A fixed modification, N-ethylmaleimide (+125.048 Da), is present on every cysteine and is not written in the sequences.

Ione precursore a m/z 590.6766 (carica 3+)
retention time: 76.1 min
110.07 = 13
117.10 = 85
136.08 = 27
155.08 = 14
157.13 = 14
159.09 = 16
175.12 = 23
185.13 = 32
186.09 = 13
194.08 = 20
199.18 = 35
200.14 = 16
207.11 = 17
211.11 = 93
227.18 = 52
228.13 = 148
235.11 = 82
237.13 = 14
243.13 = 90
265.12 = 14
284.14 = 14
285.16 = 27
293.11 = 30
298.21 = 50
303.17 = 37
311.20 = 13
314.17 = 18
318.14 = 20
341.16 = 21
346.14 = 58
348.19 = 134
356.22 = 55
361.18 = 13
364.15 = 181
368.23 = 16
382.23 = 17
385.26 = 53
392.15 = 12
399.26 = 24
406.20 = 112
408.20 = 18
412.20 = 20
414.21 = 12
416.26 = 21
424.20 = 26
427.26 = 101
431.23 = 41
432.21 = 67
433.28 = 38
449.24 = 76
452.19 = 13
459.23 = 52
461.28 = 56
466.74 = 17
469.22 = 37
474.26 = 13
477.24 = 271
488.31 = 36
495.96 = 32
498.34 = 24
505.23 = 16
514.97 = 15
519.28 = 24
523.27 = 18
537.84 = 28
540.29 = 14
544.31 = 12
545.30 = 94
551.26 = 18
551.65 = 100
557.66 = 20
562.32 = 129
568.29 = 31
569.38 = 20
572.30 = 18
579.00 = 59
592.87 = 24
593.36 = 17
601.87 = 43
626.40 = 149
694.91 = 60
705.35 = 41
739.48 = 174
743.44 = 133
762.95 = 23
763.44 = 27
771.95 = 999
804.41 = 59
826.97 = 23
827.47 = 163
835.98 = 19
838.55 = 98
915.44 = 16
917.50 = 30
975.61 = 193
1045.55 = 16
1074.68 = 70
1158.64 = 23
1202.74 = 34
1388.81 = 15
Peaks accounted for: 175.12 [y1 +R] | 385.26 [y3 +PL] | 498.34 [y4 +L] | 569.38 [y5 +A] | 626.40 [y6 +G] | 739.48 [y7 +I] | 838.55 [y8 +V] | 975.61 [y9 +H] | 488.31 [y9(2+)] | 1074.68 [y10 +V] | 537.84 [y10(2+)] | 1202.74 [y11 +Q] | 601.87 [y11(2+)] | 1388.81 [y12 +W] | 694.91 [y12(2+)] | 743.44 [y13(2+) +P] | 495.96 [y13(3+)] | 771.95 [y14(2+) +G] | 514.97 [y14(3+)] | 835.98 [y15(2+) +Q] | 557.66 [y15(3+)] | 228.13 [b2 +VQ] | 285.16 [b3 +G] | 568.29 [b5 +PW] | 466.74 [b8(2+) +QVH] | 368.23 [y3-17] | 593.36 [y11-17(2+)] | 763.44 [y14-17(2+)] | 827.47 [y15-17(2+)] | 211.11 [b2-17] | 551.26 [b5-17] | 915.44 [b8-17] | 200.14 [a2] | 540.29 [a5] | 155.08 [internal GP] | 157.13 [internal AL-28] | 185.13 [internal AL] | 186.09 [internal QG] | 237.13 [internal VH] | 284.14 [internal PW] | 341.16 [internal GPW] | 412.20 [internal PWQ] | 469.22 [internal QGPW] | 110.07 [H immonium] | 159.09 [W immonium]
Interpretation: VQGPWQVHVIGALPLR
ID confidence: 99%
Monoisotopic mass: 1769.0101 Da
Precursor error: -1.2 ppm
Explained intensity: 53%
Bond coverage: 14 of 15
Precursor neutral mass: 1769.008 Da
Order not shown by the fragments: P14-L15

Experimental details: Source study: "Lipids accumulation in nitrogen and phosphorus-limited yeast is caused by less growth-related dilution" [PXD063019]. Organisms in this study: Yarrowia lipolytica and Rhodotorula toruloides. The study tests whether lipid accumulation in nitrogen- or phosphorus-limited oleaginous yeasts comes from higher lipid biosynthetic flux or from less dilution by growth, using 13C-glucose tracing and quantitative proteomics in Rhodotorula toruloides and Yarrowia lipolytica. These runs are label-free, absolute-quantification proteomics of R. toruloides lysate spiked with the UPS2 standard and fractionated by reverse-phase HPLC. Recorded for this sample: strain: IFO0880; material: cells; method: label-free data-dependent acquisition, Orbitrap Fusion Lumos. Proteins were cut into peptides with trypsin. The peptide ions were fragmented by HCD.